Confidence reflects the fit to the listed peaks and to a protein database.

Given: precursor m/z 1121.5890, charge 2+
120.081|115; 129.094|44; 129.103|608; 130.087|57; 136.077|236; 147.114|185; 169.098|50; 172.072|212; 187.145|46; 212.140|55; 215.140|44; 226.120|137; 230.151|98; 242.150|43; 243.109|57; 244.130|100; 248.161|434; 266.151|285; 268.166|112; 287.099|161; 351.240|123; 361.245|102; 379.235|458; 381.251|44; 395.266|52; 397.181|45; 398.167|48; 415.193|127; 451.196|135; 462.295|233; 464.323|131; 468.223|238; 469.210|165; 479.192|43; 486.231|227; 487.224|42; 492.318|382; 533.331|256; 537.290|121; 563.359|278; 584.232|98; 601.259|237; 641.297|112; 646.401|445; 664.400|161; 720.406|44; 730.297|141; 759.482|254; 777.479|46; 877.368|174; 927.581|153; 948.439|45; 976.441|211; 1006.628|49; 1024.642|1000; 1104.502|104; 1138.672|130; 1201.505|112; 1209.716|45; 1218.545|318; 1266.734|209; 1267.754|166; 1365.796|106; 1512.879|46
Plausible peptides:
1. NGDKADEFVGANPPALLATITK, firm, 99%
Modifications: none | Formula: C99H160N26O33 | Monoisotopic mass: 2241.1641 Da | Precursor error: -0.3 ppm | Intensity explained: 77% | Taxon: Neurospora crassa | Observed mass: 2241.163 Da | Stretches of unproven order: N1-G2, P14-L17
Annotation: imm F = 120.081 | y1-H2O = 129.103 | y1-NH3 = 130.087 | y1 = 147.114 | internal PA = 169.098 | b2 = 172.072 | internal TI-CO = 187.145 | internal TI = 215.140 | y2-H2O = 230.151 | internal GAN = 243.109 | internal DK = 244.130 | y2 = 248.161 | internal PPA = 266.151 | b3 = 287.099 | y3 = 361.245 | internal PPAL = 379.235 | internal PALL = 395.266 | b4-H2O = 397.181 | b4-NH3 = 398.167 | b4 = 415.193 | y4 = 462.295 | b5-H2O = 468.223 | b5-NH3 = 469.210 | b5 = 486.231 | internal PPALL = 492.318 | y5 = 533.331 | internal PPALLA = 563.359 | b6-NH3 = 584.232 | b6 = 601.259 | b7 = 730.297 | b8 = 877.368 | y9 = 927.581 | a9 = 948.439 | b9 = 976.441 | y10-H2O = 1006.628 | y10 = 1024.642 | b11 = 1104.502 | y11 = 1138.672 | b12-NH3 = 1201.505 | y12 = 1209.716 | b12 = 1218.545 | y13 = 1266.734 | y14 = 1365.796 | y15 = 1512.879

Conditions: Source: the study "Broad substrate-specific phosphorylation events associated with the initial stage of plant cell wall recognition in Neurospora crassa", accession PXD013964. This sample is of Neurospora crassa origin. Experimental condition: strain: FGSC 2489; genotype: wild type; medium: Vogel's salts, pre-grown on 2% sucrose; treatment: cellobiose; dose: 0.5%; time: 2 minute. For digestion, trypsin was used. Instrument used: Q Exactive.